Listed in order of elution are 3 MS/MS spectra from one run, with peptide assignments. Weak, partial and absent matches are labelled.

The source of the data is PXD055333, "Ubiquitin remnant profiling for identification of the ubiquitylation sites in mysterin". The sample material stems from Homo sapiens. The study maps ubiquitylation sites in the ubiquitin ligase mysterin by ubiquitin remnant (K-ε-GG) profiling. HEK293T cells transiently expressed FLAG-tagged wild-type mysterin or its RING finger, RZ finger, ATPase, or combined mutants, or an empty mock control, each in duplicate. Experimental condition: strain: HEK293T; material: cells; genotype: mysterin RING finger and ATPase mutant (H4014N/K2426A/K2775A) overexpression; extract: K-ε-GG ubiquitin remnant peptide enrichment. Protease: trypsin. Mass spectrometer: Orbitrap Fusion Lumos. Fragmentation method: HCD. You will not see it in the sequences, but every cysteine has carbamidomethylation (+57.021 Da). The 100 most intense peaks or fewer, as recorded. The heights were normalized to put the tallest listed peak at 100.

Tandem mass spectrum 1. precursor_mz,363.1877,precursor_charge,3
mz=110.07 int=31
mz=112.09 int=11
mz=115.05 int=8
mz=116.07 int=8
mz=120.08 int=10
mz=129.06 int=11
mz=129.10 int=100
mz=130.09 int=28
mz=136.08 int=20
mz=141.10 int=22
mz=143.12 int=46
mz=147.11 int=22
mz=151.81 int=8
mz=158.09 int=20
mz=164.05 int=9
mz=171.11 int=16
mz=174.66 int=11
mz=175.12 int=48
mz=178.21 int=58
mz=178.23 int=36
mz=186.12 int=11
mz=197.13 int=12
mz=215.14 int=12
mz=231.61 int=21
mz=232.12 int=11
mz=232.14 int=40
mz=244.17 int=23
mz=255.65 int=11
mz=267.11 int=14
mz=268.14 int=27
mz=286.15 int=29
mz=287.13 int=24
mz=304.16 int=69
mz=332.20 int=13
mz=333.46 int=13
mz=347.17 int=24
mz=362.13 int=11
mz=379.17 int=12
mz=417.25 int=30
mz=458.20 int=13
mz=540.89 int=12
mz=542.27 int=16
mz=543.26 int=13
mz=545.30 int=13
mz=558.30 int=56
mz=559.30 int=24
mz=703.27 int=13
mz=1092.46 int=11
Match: ERQEQLER (probable, 90%)
PTMs: none
Observed mass: 1086.541 Da
Peak annotations: 175.12 is y1, 304.16 is y2, 417.25 is y3, 545.30 is y4, 286.15 is b2, 543.26 is b4, 158.09 is y1-NH3, 268.14 is b2-H2O, 542.27 is int RQEQ, 112.09 is imm. R-NH3

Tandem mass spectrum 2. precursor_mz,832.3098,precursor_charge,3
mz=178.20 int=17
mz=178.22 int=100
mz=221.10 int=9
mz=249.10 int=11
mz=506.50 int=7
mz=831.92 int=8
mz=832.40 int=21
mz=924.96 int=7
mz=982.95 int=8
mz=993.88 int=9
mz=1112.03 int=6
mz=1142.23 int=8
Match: (-17.03)-QHMENEMAHYACDCWDAESK (uncertain, 60%)
Observed mass: 2493.908 Da
Peak annotations: 993.88 is y16 2+, 249.10 is b2, 221.10 is a2

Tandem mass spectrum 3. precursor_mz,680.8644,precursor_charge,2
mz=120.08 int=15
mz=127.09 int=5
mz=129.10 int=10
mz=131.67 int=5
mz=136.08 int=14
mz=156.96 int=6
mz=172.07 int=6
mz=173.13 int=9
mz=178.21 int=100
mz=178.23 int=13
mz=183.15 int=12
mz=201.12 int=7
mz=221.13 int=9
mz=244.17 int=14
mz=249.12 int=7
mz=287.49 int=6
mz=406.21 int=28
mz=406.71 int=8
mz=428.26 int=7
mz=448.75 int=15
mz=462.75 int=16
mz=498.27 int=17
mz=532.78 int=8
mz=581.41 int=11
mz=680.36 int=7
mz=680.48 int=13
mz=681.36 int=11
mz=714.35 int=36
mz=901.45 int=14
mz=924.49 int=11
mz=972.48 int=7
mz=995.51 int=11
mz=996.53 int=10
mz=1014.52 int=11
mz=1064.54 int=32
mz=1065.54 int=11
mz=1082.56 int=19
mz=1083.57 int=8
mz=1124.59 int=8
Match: no reliable match
Observed mass: 1359.714 Da